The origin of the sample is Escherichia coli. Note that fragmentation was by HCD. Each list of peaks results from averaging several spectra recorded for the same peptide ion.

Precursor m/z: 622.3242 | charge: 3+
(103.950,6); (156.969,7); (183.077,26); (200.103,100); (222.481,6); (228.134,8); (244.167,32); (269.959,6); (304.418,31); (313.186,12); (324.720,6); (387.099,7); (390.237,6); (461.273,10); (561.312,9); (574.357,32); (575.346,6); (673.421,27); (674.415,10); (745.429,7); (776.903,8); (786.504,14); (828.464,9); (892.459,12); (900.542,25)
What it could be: {"AQLPTTM(ox)TLM(ox)ALGM(ox)LPK": "fairly high, 90%"}
PTMs: oxidation on M7, oxidation on M10 and oxidation on M14 | Calculated monoisotopic mass: 1863.9508 Da | Explained intensity: 54% | Bonds covered: 7 of 16 | Protein: Acetolactate synthase isozyme 1 large subunit (ilvB, P08142) | Protein positions: 236-252 | Organism: Escherichia coli | Order not fixed by the main ion series: A1-Q2, P4-L9, G13-L15, P16-K17
Fragment assignments: y2 = 244.167 | y5 = 561.312 | y6 = 674.415 | y7 = 745.429 | y8 = 892.459 | y14^2 = 776.903 | b2 = 200.103 | b3 = 313.186 | y8-CH4SO = 828.464 | b2-NH3 = 183.077